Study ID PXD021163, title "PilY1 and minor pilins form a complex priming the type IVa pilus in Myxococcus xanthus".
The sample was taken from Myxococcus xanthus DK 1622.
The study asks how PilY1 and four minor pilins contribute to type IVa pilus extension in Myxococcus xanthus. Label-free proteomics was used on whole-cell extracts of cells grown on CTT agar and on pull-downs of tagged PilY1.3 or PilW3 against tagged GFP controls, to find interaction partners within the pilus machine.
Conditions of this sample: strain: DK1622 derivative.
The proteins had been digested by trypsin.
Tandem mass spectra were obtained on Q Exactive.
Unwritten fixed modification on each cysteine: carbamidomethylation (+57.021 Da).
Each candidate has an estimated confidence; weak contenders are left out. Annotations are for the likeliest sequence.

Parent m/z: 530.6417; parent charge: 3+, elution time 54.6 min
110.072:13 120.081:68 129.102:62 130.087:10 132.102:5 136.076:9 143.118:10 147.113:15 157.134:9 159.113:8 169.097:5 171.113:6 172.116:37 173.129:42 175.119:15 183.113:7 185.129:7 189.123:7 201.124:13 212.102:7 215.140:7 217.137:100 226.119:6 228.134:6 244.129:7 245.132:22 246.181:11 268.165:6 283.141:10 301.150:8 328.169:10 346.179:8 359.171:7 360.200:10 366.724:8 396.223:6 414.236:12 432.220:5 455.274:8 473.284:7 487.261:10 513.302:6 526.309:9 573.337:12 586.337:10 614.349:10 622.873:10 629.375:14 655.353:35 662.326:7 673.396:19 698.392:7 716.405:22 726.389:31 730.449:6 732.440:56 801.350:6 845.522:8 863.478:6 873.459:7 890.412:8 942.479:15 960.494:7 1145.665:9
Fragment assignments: y1 +K at 147.113; y2 +V at 246.181; y6 at 732.440; y6^2+ at 366.724; y7 +I at 845.522; y10 +GDK at 1145.665; y10^2+ at 573.337; y11^2+ +V at 622.873; y12^2+ +T at 673.396; b2 +ML at 245.132; b3 +T at 346.179; y1-H2O at 129.102; y1-NH3 at 130.087; b3-H2O at 328.169; a2 at 217.137; int GDK at 301.150; int PNF at 359.171; int GDKI at 414.236; int PNFKV at 586.337; imm(F) at 120.081
Proposed peptide: MLTVGDKIPNFKVK (99%)
PTMs: none
Precursor error: +1.4 ppm
Explained intensity: 49%
Bonds covered: 7 of 13
Protein match: Alkyl hydroperoxide reductase C (ahpC, Q1DC07)
Protein's organism: Myxococcus xanthus
Neutral mass: 1588.903 Da
Residues whose order the peaks leave open: M1-L2, G5-K7, P9-K12